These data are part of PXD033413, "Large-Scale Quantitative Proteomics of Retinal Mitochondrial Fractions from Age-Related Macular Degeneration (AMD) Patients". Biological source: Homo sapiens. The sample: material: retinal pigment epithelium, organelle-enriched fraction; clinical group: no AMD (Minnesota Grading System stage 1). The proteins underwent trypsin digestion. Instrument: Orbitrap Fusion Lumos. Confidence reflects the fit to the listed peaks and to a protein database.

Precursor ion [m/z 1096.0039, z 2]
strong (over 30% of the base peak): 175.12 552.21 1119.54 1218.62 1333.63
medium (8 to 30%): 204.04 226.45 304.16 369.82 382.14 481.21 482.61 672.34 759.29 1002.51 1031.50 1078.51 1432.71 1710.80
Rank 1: N(+0.98)EHVDYVDVGGAYVGPTQNR
Est. probability: 85%
Runners-up: other - 15%
Modifications: deamidation on N1 | Error: -2.1 ppm | Share of listed intensity explained: 53% | Bond coverage: 8 of 19 | Source protein: Amine oxidase [flavin-containing] A (MAOA, P21397) | Residues: 57-76
Interpreted peaks: 175.12 is y1, 382.14 is b3, 481.21 is b4, 672.34 is y6, 759.29 is b6, 1119.54 is y11, 1218.62 is y12, 1333.63 is y13, 1432.71 is y14, 1710.80 is y16